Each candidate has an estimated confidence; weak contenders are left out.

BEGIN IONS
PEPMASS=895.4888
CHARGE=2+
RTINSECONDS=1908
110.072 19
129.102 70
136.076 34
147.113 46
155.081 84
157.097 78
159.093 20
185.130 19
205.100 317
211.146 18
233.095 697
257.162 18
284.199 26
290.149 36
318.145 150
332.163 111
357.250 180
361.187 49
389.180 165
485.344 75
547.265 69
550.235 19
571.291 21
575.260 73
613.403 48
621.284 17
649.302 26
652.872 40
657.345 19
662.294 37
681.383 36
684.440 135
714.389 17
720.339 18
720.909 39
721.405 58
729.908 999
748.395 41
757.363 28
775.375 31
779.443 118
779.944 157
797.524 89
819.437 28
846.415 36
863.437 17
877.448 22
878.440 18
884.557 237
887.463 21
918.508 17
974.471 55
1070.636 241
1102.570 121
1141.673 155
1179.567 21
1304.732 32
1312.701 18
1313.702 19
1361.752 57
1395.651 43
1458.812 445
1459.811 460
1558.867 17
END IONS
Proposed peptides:
  TMVPGYAWSLAQKPLK: 99%
Modified residues: none
Error: +1.9 ppm
Intensity explained: 86%
Bonds covered: 13 of 15
Protein match: DUF374 domain-containing protein (Amuc_1640, B2UM16)
Organism: Akkermansia muciniphila
Order taken from the database: T1-M2, P14-L15
Labelled peaks: y(13)^2 = 729.91 | b(2) = 233.10 | y(13)+i = 1459.81 | y(13) = 1458.81 | a(2) = 205.10 | y(9) = 1070.64 | y(8) = 884.56 | y(3) = 357.25 | internal-PGYA = 389.18 | y(14)^2+i = 779.94 | y(10) = 1141.67 | internal-PGY = 318.15 | y(6) = 684.44 | y(14)^2 = 779.44 | b(3) = 332.16 | y(7) = 797.52 | internal-PG = 155.08 | y(4) = 485.34 | internal-PGYAW = 575.26 | y(1)-H2O = 129.10 | y(13)-H2O^2+i = 721.41 | y(12) = 1361.75 | y(5) = 613.40 | y(1) = 147.11 | y(11)^2 = 652.87 | y(13)-H2O^2 = 720.91 | internal-PGYAWS = 662.29 | y(12)^2 = 681.38 | imm. Y = 136.08 | y(11) = 1304.73 | b(6) = 649.30 | imm. W = 159.09 | internal-LA = 185.13 | internal-QK = 257.16 | b(7) = 720.34 | internal-PL = 211.15

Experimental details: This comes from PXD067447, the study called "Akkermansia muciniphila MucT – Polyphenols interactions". Organism(s): Akkermansia muciniphila ATCC BAA-835. Enzyme used for proteolysis: trypsin. Fragment spectra were generated by HCD and measured on Orbitrap Exploris 480.